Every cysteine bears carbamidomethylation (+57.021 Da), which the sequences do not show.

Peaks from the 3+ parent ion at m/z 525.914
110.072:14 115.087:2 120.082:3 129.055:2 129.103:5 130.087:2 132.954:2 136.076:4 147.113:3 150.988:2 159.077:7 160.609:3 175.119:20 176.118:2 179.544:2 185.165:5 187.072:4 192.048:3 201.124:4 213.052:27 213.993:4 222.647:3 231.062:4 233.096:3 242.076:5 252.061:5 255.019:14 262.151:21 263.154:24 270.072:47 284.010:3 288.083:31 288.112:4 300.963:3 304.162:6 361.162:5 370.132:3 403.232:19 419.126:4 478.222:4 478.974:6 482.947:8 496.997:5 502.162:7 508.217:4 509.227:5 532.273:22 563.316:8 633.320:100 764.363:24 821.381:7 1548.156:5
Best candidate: [+42.0106]-PEKRDSGMTEVER
P(correct): 90%
Runners-up: none found
Monoisotopic mass: 1574.7359 Da
Fragment annotation: 175.119 y1, 304.162 y2, 403.232 y3, 532.273 y4, 633.320 y5, 764.363 y6, 821.381 y7

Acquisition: Sample source (organism): Homo sapiens. Method used for fragmentation: HCD.